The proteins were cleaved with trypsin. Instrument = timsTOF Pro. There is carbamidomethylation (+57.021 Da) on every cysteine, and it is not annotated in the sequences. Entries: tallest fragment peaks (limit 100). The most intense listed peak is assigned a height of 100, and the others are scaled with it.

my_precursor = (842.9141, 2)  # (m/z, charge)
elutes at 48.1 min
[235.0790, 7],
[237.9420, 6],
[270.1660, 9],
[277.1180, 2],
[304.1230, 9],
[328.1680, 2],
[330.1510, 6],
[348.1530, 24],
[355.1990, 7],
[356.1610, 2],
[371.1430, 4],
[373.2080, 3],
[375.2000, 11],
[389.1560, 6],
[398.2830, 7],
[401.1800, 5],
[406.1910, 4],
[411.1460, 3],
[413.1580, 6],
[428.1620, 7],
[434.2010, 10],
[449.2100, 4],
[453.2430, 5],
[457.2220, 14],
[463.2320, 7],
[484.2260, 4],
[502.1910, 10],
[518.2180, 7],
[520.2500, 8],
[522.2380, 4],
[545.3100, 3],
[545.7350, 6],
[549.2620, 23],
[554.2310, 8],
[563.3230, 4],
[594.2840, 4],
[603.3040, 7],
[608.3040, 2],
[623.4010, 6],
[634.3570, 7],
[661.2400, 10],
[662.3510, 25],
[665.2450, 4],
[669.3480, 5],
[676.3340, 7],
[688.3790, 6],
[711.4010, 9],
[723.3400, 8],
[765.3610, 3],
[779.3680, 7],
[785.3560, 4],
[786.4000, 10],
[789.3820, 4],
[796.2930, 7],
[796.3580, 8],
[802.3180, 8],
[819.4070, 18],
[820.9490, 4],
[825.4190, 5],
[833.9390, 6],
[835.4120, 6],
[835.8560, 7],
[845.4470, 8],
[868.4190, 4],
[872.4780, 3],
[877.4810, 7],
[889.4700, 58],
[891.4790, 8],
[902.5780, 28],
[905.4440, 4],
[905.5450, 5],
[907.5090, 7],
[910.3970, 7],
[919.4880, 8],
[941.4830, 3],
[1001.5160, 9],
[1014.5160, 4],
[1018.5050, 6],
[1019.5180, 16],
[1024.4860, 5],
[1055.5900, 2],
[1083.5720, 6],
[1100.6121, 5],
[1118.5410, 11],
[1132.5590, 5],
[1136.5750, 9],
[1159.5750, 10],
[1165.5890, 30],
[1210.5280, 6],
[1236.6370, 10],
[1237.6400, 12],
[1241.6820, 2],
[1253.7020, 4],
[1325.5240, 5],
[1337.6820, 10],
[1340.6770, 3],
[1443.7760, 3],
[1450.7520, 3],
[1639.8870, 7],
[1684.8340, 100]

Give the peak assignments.
375.2000 (y3 +AER) | 549.2620 (y5 +SS) | 662.3510 (y6 +I) | 889.4700 (y8 +NL) | 1018.5050 (y9 +E) | 1165.5890 (y10 +F) | 1236.6370 (y11 +A) | 1337.6820 (y12 +T) | 669.3480 (y12++) | 1450.7520 (y13 +I) | 235.0790 (b2 +M(ox)S) | 348.1530 (b3 +I) | 449.2100 (b4 +T) | 520.2500 (b5 +A) | 796.3580 (b7 +FE) | 910.3970 (b8 +N) | 1136.5750 (b10 +LI) | 330.1510 (b3-H2O) | 1118.5410 (b10-H2O) | 1684.8340 (precursor) | 373.2080 (internal SITA) | 1237.6400 (y11 isotope)

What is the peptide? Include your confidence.
M(ox)SITAFENLISSAER
Match confidence: firm, 99%
Could also be: none

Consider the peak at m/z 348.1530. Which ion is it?
The signal at m/z 348.1530 is annotated b3: the first 3 residues (MSI), charge 1+.

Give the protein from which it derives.
Magnesium chelatase subunit I (SAMN05444388_10792, A0A1M5QNE8), residues 310 to 324.

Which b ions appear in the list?
b2, b3, b4, b5, b7, b8 and b10.

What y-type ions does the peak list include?
y3, y5, y6, y8, y9, y10, y11, y12 and y13.